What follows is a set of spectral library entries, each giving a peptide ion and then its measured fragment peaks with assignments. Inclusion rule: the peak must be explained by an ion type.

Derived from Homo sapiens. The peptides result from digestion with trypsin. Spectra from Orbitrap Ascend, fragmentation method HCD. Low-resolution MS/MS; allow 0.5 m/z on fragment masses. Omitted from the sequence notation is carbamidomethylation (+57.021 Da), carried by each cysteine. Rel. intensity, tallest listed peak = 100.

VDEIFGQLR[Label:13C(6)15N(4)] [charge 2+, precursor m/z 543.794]
BEGIN PEAKS
630.40=100.0 y5
743.47=38.8 y6
483.30=33.9 y4
872.53=31.4 y7
987.55=25.0 y8
215.10=24.8 b2
344.15=22.9 b3
187.06=11.5 a2
185.11=8.7 y1
120.07=7.8 F immonium
612.31=5.4 y5-H2O
873.50=4.5 y7 isotope
326.21=4.4 b3-H2O
631.28=4.3 y5 isotope
429.24=4.1 a4
197.05=3.9 b2-H2O
854.51=3.2 y7-H2O
744.30=2.8 y6 isotope
END PEAKS
Confidence: 99%